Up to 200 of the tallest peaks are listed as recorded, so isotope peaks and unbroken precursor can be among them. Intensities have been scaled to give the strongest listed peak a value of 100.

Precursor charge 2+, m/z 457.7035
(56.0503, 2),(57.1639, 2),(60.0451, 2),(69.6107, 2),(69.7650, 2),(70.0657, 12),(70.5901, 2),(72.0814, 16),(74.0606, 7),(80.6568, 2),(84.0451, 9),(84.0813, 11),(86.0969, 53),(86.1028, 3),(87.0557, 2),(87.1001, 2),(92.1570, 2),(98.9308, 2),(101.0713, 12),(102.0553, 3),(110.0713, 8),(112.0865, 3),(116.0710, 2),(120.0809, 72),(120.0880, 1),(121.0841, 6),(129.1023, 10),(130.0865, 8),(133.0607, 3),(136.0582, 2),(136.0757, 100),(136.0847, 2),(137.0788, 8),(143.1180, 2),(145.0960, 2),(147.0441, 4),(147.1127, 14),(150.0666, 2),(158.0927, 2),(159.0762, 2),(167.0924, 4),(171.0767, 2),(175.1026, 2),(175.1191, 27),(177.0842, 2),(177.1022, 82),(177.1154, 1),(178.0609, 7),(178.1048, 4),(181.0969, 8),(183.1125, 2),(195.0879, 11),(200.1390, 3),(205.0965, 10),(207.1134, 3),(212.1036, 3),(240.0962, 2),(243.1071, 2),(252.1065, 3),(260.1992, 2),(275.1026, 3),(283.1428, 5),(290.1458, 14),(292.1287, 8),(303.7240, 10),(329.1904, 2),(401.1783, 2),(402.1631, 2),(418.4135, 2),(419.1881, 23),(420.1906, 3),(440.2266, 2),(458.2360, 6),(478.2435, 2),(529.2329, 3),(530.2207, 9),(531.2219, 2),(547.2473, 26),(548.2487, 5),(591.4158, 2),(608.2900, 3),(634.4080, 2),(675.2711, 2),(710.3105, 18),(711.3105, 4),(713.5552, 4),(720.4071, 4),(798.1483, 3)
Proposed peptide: GFYQEDR 99%
Elemental formula: C40H55N11O14
Calculated mass: 913.3930 Da
Error: -0.6 ppm
Bond coverage: 5 of 6
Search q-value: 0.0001
Observed mass: 913.392 Da
Labelled peaks: 136.0757: imm Y | 177.1022: a2+ | 120.0809: imm F | 175.1191: y1+ | 547.2473: y4+ | 419.1881: y3+ | 710.3105: y5+ | 290.1458: y2+ | 101.0713: imm Q | 205.0965: b2+ | 84.0451: imm E-H2O | 530.2207: y4-NH3+ | 137.0788: imm Y isotope | 292.1287: int YQ | 121.0841: imm F isotope | 548.2487: y4+ isotope | 178.1048: a2+ isotope | 711.3105: y5+ isotope | 102.0553: imm E | 420.1906: y3+ isotope | 112.0865: imm R-NH3 | 529.2329: y4-H2O+ | 402.1631: y3-NH3+ | 401.1783: y3-H2O+ | 158.0927: y1-NH3+ | 531.2219: y4-NH3+ isotope

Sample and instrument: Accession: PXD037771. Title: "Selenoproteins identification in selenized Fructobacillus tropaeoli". Species: Fructobacillus tropaeoli. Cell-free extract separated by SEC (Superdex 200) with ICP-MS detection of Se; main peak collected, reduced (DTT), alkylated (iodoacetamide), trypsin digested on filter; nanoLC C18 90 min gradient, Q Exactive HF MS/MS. Recorded for this sample: strain: CRL 2034; material: cell-free extract; medium: MRSf; time: 24 h growth; extract: size-exclusion chromatography selenium peak fraction, trypsin digest. Enzymatic digestion was performed using trypsin. The instrument was Q Exactive HF, and the fragmentation method was HCD.